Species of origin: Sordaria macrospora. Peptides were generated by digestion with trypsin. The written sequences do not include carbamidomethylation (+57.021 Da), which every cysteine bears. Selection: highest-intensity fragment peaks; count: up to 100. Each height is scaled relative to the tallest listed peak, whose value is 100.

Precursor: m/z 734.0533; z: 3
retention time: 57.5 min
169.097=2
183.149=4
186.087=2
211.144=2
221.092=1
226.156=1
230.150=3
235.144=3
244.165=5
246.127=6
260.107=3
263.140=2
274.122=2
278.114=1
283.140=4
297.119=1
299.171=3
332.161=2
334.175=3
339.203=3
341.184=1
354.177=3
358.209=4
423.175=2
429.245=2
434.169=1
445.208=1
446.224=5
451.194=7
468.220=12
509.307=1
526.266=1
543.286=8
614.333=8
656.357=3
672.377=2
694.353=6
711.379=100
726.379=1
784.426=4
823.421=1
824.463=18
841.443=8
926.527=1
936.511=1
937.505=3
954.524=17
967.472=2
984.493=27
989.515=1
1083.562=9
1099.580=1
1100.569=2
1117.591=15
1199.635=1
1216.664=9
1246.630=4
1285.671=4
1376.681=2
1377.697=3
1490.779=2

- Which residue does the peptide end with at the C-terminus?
  K, lysine.

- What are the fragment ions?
  - 244.165: y2 +PK
- 358.209: y3 +N
- 429.245: y4 +A
- 614.333: y6 +AN
- 711.379: y7 +P
- 824.463: y8 +L
- 984.493: y9 +C
- 1083.562: y10 +V
- 1246.630: y11 +Y
- 230.150: b2 +TK
- 446.224: b4 +TD
- 656.357: b6 +PI
- 784.426: b7 +Q
- 841.443: b8 +G
- 954.524: b9 +L
- 1117.591: b10 +Y
- 1216.664: b11 +V
- 1376.681: b12 +C
- 226.156: y2-H2O
- 341.184: y3-NH3
- 526.266: y5-NH3
- 694.353: y7-NH3
- 967.472: y9-NH3
- 263.140: b5-H2O 2+
- 823.421: b8-H2O
- 936.511: b9-H2O
- 937.505: b9-NH3
- 1099.580: b10-H2O
- 1100.569: b10-NH3
- 1199.635: b11-NH3
- 926.527: a9
- 169.097: PA internal
- 183.149: PI-CO internal
- 186.087: QG internal
- 211.144: PI internal
- 246.127: CL-CO internal
- 260.107: VC internal
- 274.122: CL internal
- 283.140: PAN internal
- 299.171: IQG internal
- 334.175: GLY internal
- 339.203: PIQ internal
- 354.177: PANA internal
- 468.220: PANAN internal
- 509.307: PIQGL internal
- 672.377: PIQGLY internal

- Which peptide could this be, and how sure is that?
  TKTDPIQGLYVCLPANANPK
Confidence in the match: 0.99